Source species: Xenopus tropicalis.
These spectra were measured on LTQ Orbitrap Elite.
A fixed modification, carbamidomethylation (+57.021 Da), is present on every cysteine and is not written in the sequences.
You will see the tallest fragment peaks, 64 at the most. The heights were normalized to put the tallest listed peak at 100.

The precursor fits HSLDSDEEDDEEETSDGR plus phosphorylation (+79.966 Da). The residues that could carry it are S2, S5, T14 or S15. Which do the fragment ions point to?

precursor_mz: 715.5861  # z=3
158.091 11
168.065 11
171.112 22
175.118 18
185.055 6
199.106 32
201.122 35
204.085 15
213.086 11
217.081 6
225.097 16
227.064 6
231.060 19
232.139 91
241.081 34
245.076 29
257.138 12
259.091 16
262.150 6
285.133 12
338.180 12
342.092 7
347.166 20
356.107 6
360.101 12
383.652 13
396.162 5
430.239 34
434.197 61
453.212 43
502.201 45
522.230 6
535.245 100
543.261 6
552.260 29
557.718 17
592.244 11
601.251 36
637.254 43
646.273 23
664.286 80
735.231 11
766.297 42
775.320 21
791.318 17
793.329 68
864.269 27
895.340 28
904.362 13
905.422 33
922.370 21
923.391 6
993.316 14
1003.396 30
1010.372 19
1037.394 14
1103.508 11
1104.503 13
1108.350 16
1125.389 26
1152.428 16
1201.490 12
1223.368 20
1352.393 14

Modification site S5, peptide HSLDS[Phospho]DEEDDEEETSDGR. Ion evidence (b2 at 225.097, b3 at 338.180 and b4 at 453.212) fits S5, not S2. The modification must be on S5, not on T14, to fit y5 at 535.245, y6 at 664.286 and y7 at 793.329. With the modification on S5 there is a fit to y5 at 535.245, y6 at 664.286 and y7 at 793.329; with it on S15 there is not.

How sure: 99%
Peak assignments: y1-NH3 at 158.091 | y1 at 175.118 | int. SL at 201.122 | int. DE-CO at 217.081 | b2 at 225.097 | int. DE-H2O at 227.064 | int. DD at 231.060 | y2 at 232.139 | int. EE-H2O at 241.081 | int. DE at 245.076 | int. EE at 259.091 | b3 at 338.180 | int. EDD-H2O at 342.092 | y3 at 347.166 | int. EDD at 360.101 | b7-H3PO4 2+ at 383.652 | y4 at 434.197 | b4 at 453.212 | b5-H3PO4 at 522.230 | y5 at 535.245 | b6-H3PO4 at 637.254 | y6-H2O at 646.273 | y6 at 664.286 | b6 at 735.231 | b7-H3PO4 at 766.297 | y7-H2O at 775.320 | y7 at 793.329 | b7 at 864.269 | b8-H3PO4 at 895.340 | y8-H2O at 904.362 | y8 at 922.370 | b8 at 993.316 | b9-H3PO4 at 1010.372 | y9 at 1037.394 | b9 at 1108.350 | b10-H3PO4 at 1125.389 | y10 at 1152.428 | b10 at 1223.368